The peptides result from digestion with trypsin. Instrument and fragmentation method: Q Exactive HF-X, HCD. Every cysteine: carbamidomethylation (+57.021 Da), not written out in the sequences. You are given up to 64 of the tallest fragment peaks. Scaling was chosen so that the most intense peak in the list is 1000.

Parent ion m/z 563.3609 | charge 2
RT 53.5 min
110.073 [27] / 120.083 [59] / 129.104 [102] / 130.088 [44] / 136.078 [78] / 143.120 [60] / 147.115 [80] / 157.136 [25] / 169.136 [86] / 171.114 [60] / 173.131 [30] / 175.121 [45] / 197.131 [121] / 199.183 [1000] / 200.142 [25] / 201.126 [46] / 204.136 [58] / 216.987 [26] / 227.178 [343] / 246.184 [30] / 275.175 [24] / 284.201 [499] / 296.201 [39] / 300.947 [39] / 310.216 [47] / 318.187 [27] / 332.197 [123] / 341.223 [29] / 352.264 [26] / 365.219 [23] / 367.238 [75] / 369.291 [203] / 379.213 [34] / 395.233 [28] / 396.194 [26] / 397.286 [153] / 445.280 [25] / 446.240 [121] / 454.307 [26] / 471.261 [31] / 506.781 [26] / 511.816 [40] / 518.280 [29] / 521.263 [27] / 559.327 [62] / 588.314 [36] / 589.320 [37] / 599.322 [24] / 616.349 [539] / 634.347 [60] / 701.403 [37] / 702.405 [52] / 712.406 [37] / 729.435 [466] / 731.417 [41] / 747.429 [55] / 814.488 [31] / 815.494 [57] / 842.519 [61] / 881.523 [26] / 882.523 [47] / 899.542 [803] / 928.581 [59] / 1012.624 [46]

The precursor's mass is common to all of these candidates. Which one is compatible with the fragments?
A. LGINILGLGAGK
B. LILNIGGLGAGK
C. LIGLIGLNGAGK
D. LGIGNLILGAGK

C: LIGLIGLNGAGK.

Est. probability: 99%
Annotated peaks:
147.115	y1
204.136	y2
275.175	y3
332.197	y4
446.240	y5
559.327	y6
616.349	y7
729.435	y8
365.219	y8²⁺
842.519	y9
899.542	y10
1012.624	y11
227.178	b2
284.201	b3
397.286	b4
129.104	y1-H2O
130.088	y1-NH3
599.322	y7-NH3
712.406	y8-NH3
882.523	y10-NH3
199.183	a2
369.291	a4
143.120	int IG-CO
171.114	int IG
341.223	int GLIG